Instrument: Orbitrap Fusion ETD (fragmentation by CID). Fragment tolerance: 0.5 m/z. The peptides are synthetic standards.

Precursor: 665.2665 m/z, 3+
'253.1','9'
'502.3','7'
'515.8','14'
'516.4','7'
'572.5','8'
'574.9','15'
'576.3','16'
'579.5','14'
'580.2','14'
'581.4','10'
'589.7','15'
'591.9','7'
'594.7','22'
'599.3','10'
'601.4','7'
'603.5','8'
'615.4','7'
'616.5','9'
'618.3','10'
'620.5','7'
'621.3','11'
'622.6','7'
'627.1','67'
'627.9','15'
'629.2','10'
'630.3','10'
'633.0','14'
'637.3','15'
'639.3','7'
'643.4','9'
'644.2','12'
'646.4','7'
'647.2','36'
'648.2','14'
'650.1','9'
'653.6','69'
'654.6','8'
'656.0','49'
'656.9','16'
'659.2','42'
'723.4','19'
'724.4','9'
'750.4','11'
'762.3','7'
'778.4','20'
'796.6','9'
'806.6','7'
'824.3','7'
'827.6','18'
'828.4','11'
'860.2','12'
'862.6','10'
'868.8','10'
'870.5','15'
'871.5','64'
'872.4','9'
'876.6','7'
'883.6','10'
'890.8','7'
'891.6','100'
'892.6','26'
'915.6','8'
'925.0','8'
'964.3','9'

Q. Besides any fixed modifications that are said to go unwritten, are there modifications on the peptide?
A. Yes. The peptide carries the following: carbamidomethylation on C5 and carbamidomethylation on C9.

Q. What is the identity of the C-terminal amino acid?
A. Lysine, written K.

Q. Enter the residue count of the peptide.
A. It contains 15 residues.

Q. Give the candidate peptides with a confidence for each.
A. DHSVC[+57.0215]YSDC[+57.0215]FFYHEK 99%

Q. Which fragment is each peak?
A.
576.3  y4
723.4  y5 +F
870.5  y6 +F
515.8  y7^2 +C[+57.0215]
778.4  y11^2
871.5  y13^2 +SV
627.1  y14^3 +H
253.1  b2 +DH
599.3  b5 +SVC[+57.0215]
762.3  b6 +Y
964.3  b8 +SD
860.2  b13^2
915.6  b14-H2O^2
659.2  precursor-H2O^3
724.4  y5 iso1

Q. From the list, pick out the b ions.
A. b2, b5, b6, b8 and b13.

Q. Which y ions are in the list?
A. y4, y5, y6, y7, y11, y13 and y14.